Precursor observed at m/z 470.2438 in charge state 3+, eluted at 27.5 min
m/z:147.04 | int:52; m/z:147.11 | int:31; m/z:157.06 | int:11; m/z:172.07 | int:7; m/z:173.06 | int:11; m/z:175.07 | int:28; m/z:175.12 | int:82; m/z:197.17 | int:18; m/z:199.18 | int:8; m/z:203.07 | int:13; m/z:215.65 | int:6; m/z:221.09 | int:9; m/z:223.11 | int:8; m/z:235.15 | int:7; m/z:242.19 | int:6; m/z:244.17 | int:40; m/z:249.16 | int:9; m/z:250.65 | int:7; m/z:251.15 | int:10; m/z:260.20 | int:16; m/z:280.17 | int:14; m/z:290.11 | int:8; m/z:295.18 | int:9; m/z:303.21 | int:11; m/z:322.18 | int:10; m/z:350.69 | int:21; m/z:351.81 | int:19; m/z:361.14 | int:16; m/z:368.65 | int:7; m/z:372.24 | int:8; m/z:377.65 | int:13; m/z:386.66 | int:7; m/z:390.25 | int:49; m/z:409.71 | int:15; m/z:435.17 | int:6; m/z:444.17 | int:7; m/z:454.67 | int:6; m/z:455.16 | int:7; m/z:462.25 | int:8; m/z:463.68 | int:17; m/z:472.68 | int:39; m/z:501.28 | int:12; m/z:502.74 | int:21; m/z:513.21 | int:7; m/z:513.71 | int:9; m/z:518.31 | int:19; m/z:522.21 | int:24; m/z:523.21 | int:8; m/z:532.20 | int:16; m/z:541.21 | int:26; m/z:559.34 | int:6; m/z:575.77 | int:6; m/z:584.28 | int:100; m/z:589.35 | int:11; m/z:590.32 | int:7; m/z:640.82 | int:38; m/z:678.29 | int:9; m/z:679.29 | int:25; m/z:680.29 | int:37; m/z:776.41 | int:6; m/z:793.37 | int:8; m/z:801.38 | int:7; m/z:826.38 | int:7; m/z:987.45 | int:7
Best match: KIYGEGSDEVRR, 0.99
Molecular formula: C59H97N19O21; Precursor error: -0.8 ppm; Explained intensity: 28%; Backbone bonds with an ion: 7 of 11; From protein: Protein SGT1 homolog (101742272, A0A8R2AQA2); Taxon: Bombyx mori; Neutral mass: 1407.710 Da
Peak annotations: y1 at 175.12; y3(2+) at 215.65; b2 at 242.19; y4(2+) at 280.17; y7(2+) at 409.71; y9(2+) at 502.74; y4 at 559.34; y10-NH3(2+) at 575.77; y10(2+) at 584.28; y11(2+) at 640.82; y7-NH3 at 801.38; y9-NH3 at 987.45

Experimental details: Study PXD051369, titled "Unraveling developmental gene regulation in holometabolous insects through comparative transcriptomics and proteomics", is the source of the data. The material is from Bombyx mori. Conditions of this sample: material: whole animal; time: pupa, day 3 post-pupation; stage: pupa. Protease used: trypsin. MS2 spectra: HCD, acquired on Orbitrap Exploris 480.